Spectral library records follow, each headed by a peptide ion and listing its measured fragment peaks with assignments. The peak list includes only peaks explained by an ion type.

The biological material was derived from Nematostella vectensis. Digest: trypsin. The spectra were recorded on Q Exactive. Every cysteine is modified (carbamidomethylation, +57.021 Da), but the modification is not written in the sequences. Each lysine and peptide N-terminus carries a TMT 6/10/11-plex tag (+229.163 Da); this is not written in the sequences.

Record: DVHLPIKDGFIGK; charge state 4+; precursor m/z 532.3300
(110.071, 61) = immonium H
(120.081, 6) = immonium F
(183.149, 15) = internal LP-CO
(211.143, 4) = internal LP
(230.170, 24) = intact tag
(237.134, 3) = internal VH
(320.123, 1) = internal DGF
(345.196, 19) = b1
(376.275, 7) = y1
(416.270, 11) = a2
(433.296, 33) = y2
(473.291, 5) = internal KD
(546.380, 12) = y3
(553.328, 44) = a3
(568.401, 12) = internal PIK
(581.323, 100) = b3
(586.374, 2) = internal IKD
(666.412, 6) = a4
(677.380, 2) = internal KDGF
(683.427, 24) = internal PIKD
(693.449, 3) = y4
(694.406, 14) = b4
(740.449, 4) = internal PIKDG
(750.469, 25) = y5
(791.459, 1) = b5
(865.496, 8) = y6
(887.522, 54) = internal PIKDGF
(1222.753, 17) = y7
(1335.836, 7) = y8
(1376.823, 1) = b8
(1414.880, 3) = y9-H2O
(1432.889, 47) = y9
(1545.969, 2) = y10
Reliability: confident

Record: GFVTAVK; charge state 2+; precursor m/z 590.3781
(120.080, 3) = immonium F
(230.169, 100) = intact tag
(259.195, 5) = a1
(287.190, 24) = b1
(376.274, 52) = y1
(406.263, 20) = a2
(434.258, 41) = b2
(475.341, 24) = y2
(505.331, 13) = a3
(533.326, 31) = b3
(546.378, 21) = y3
(606.377, 3) = a4
(616.363, 3) = b4-H2O
(634.372, 24) = b4
(647.425, 41) = y4
(677.414, 6) = a5
(687.398, 6) = b5-H2O
(705.408, 36) = b5
(746.493, 16) = y5
(776.481, 5) = a6
(804.477, 26) = b6
(893.561, 9) = y6
Reliability: confident

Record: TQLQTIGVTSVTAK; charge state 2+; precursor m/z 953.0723
(230.169, 100) = intact tag
(303.222, 10) = a1
(331.216, 31) = b1
(376.274, 52) = y1
(431.281, 7) = a2
(441.265, 5) = b2-H2O
(447.311, 27) = y2
(459.275, 45) = b2
(544.365, 16) = a3
(548.359, 40) = y3
(572.359, 30) = b3
(647.426, 13) = y4
(672.424, 8) = a4
(700.416, 37) = b4
(734.458, 12) = y5
(773.472, 4) = a5
(783.452, 9) = b5-H2O
(801.463, 36) = b5
(835.506, 25) = y6
(886.548, 5) = a6
(896.537, 7) = b6-H2O
(914.547, 18) = b6
(934.570, 8) = y7
(971.568, 22) = b7
(991.594, 36) = y8
(1070.636, 14) = b8
(1104.674, 11) = y9
(1171.679, 5) = b9
(1205.726, 13) = y10
(1316.763, 4) = y11-NH3
(1333.784, 5) = y11
(1446.866, 4) = y12
Reliability: confident